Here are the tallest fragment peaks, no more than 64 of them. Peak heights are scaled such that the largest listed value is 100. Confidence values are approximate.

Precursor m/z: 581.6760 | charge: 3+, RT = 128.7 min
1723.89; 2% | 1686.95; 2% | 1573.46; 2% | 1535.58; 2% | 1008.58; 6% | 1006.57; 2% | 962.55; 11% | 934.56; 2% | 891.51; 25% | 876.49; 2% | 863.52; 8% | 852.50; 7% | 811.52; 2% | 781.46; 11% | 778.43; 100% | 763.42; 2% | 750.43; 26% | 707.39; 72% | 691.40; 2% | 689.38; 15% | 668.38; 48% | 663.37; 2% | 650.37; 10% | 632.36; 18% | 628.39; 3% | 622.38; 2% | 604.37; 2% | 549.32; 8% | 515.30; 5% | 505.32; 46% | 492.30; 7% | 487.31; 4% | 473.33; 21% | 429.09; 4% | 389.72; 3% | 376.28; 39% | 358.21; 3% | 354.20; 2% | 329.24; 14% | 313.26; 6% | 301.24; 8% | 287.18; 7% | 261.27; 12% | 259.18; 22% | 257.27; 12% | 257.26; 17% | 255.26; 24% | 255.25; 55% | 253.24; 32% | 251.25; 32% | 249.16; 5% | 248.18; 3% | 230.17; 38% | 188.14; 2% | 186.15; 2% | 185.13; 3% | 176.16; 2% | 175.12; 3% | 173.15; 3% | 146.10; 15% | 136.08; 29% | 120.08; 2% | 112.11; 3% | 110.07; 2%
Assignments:
y1	376.28
y2	505.32
y3	668.38
y4	781.46
y5	852.50
b1	329.24
b2	492.30
b3	549.32
b4	650.37
b5	707.39
b6	778.43
b7	891.51
b8	962.55
y2-18	487.31
b4-18	632.36
b5-18	689.38
a1	301.24
a4	622.38
a6	750.43
a7	863.52
a8	934.56
internal AL	185.13
immonium Y	136.08
cleaved tag	230.17
Proposed sequence: [TMT6plex]-VYGTGALALYEK[TMT6plex]
Probability: 99%
Next best: n/a
Modifications: a TMT 6/10/11-plex tag on the N-terminus and a TMT 6/10/11-plex tag on K12
Mass error: +2.4 ppm
Backbone bonds with an ion: 11 of 11
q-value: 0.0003
Precursor neutral mass: 1742.006 Da

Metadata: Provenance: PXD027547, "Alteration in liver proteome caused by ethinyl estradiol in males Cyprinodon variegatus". The sample is from Cyprinodon variegatus. Sample conditions: run type: fraction series; material: liver; sex: male; TMT mix: 5 ethinyl estradiol 100 ng/L pools and 5 solvent control (DMSO) pools; time: 7 days exposure. The proteins had been digested by trypsin. The mass spectrometer was LTQ Orbitrap Elite.